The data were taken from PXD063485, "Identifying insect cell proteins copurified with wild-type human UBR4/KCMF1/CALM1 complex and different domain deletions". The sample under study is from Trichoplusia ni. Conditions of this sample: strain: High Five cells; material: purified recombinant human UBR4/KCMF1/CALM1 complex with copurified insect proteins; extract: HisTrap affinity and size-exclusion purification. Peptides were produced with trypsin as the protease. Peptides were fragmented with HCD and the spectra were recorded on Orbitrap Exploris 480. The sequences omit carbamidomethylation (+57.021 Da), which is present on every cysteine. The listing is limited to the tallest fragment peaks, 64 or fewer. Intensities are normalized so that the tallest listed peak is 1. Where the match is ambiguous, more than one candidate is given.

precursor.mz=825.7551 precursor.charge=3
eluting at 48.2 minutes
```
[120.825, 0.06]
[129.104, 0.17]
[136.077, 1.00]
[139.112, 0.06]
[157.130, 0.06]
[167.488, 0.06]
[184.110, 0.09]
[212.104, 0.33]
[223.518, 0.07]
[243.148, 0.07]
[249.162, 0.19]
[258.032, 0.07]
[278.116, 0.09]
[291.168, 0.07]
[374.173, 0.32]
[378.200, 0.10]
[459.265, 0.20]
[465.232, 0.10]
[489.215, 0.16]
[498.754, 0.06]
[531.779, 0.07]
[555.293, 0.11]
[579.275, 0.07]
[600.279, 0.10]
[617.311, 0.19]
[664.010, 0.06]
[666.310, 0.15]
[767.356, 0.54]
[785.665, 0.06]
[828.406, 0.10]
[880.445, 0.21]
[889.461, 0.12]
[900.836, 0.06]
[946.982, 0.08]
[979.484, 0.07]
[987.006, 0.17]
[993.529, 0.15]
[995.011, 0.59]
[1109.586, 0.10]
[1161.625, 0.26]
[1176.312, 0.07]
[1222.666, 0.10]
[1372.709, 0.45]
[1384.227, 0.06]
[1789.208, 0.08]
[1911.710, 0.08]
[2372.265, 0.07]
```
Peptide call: [-17.0265]-QVYIPNYNKPNPALITSNSSSGK, firm, 99%
PTMs: cyclisation to pyroglutamate on the N-terminus
Precursor mass error: -0.3 ppm
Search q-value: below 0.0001
From protein: Metastasis-associated protein MTA3 (LOC113504993, A0A7E5WRR6)
Residues: 373-395
Protein's organism: Trichoplusia ni
Neutral mass: 2474.243 Da
Order not fixed by the main ion series: Q1-Y3, P5-N6, Y7-K9, P10-N11, P12-A13, S21-K23
Peak labels:
imm. Y 136.077
y19++ 995.011
y8 767.356
y14 1372.709
internal PN 212.104
b3 374.173
y12 1161.625
y9 880.445
internal PNYNK 617.311
y1-H2O 129.104
internal PNYN 489.215
y7 666.310
y10 993.529
y17++ 889.461
y4 378.200
y5 465.232
internal NY 278.116
internal PN-CO 184.110
y3 291.168
y6 579.275
internal NK 243.148